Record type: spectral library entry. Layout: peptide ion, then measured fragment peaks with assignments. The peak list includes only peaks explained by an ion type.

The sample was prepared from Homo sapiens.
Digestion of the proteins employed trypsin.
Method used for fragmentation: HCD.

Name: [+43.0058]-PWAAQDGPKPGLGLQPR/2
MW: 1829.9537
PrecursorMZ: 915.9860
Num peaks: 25
113.0708 21 a1
127.0868 10 int. GP-28
141.0658 33 b1
155.0810 9 int. GP
159.0915 66 Imm-W
226.1550 16 int. PK
228.1336 23 int. GLG
255.1440 10 y2-17
272.1707 19 y2
283.1764 12 int. GPK
299.1500 28 a2
327.1450 96 b2
341.2177 20 int. GLGL
398.1821 68 b3
469.2181 10 b4
566.3300 11 int. PGLGLQ
570.3356 15 y5
820.4634 7 y8-17
837.4942 100 y8
1062.6375 20 y10
1119.6639 83 y11
1234.6849 22 y12
1345.7162 7 y13-17
1362.7441 15 y13
1433.7820 9 y14
Chance of being right: 0.99

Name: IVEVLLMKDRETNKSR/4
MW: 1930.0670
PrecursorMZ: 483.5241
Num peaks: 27
102.0554 21 Imm-E
158.0923 7 y1-17
175.1189 32 y1
185.1649 70 a2
201.1233 74 int. VE-28
211.1079 7 int. VE-18
213.1599 18 b2
229.1179 60 int. VE
310.1758 10 int. VEV-18
324.1913 7 b3-18
328.1862 12 int. VEV
342.2010 11 b3
445.7432 21 y7^2+
459.9148 14 y11^3+
497.6082 21 y12^3+
503.2587 14 y8^2+
530.6303 10 y13^3+
558.7872 8 y9-17^2+
567.3063 34 y9^2+
573.6467 13 y14^3+
606.6682 15 y15^3+
624.3099 12 y10-17^2+
632.8240 85 y10^2+
689.3661 100 y11^2+
745.9083 86 y12^2+
795.4448 44 y13^2+
859.9696 18 y14^2+
Chance of being right: 0.99